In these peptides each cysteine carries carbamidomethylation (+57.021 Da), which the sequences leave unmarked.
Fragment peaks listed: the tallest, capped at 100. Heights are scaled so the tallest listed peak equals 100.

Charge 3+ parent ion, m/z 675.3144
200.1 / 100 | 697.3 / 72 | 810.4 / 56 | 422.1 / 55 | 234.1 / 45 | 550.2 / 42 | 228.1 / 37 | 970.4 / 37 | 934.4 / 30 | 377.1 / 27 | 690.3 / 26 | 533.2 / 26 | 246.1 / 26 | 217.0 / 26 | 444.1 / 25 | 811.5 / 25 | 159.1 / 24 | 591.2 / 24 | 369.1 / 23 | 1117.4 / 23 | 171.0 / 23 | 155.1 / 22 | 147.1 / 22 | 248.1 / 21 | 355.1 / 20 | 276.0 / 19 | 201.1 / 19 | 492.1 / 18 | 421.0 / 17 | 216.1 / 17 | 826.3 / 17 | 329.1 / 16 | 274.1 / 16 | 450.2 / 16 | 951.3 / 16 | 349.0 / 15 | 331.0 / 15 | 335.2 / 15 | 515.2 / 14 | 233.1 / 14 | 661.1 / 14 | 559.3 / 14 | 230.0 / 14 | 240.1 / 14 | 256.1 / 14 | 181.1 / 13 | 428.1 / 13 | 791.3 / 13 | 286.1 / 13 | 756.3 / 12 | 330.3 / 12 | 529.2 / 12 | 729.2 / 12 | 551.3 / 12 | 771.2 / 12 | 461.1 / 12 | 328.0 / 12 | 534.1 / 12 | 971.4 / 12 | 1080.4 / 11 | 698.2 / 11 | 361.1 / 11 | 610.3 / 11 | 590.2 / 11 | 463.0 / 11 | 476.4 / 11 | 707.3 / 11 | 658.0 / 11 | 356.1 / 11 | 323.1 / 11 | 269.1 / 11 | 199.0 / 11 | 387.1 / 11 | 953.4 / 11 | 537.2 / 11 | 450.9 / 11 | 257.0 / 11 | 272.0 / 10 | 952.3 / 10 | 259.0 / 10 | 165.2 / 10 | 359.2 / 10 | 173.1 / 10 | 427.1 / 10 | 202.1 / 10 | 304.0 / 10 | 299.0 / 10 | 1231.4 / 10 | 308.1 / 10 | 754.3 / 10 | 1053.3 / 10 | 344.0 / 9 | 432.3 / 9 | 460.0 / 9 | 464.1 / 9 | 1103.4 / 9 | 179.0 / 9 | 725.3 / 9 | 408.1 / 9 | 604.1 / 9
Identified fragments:
m/z 147.1: y1
m/z 248.1: y2
m/z 377.1: y3
m/z 591.2: y5
m/z 690.3: y6
m/z 791.3: y7
m/z 951.3: y8
m/z 1080.4: y9
m/z 590.2: y10^2
m/z 826.3: y15^2
m/z 274.1: b2
m/z 559.3: b5
m/z 537.2: b10^2
m/z 934.4: y8-17
m/z 256.1: b2-18
m/z 355.1: b3-18
m/z 952.3: y8 iso1
Candidate: WSVVSNGDVECTVVDETK (confidence 0.99)
Modified residues: only the fixed ones | Elemental formula: C85H134N22O33S | Matched intensity: 17% | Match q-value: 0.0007 | Neutral mass: 2022.921 Da | Order taken from the database: W1-S2, V4-S5, N6-D8, V14-D15

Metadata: The digest was prepared with trypsin. Method used for fragmentation: HCD. Expect fragment mass errors of up to 0.5 m/z.